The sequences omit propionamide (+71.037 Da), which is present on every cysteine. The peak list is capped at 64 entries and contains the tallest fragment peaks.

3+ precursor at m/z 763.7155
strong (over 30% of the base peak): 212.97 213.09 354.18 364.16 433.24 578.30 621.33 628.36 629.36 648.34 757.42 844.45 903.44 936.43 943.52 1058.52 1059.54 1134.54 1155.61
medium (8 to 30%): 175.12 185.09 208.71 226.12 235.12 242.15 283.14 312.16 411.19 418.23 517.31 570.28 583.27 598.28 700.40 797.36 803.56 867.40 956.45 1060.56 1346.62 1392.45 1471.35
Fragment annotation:
| m/z | ion |
|---|---|
| 185.09 | int PD-CO |
| 213.09 | int PD |
| 226.12 | int PQ |
| 283.14 | b3 |
| 354.18 | b4 |
| 411.19 | int PTPD |
| 433.24 | y5 |
| 578.30 | y13²⁺ |
| 621.33 | b7 |
| 629.36 | y7 |
| 700.40 | y8 |
| 757.42 | y9 |
| 844.45 | y10 |
| 936.43 | b10 |
| 943.52 | y11 |
| 1134.54 | b12 |
| 1155.61 | y13 |
| 1346.62 | b14 |
Peptide matches:
- GPQAPAVEGEPTPDVSGAPVASAGK (very likely)
Modifications: none | Chemical formula: C98H157N27O36 | Mass error: -1.7 ppm | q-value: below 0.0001 | Source protein: ATP binding cassette subfamily D member 1 (ABCD1, Q2KJ57) | Protein positions: 45-69 | Taxon: Bos taurus | Residues the ladder does not order: G1-Q3, P5-V7, E8-E10, P11-T12, P13-D14, P19-V20, A21-K25

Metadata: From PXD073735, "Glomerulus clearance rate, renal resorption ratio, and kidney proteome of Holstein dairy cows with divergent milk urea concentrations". Derived from Bos taurus. Sample conditions: strain: German Holstein; material: kidney cortex and medulla; medium: total mixed ration, 15% crude protein. Proteolysis was carried out with trypsin. The instrument in this experiment was Q Exactive HF.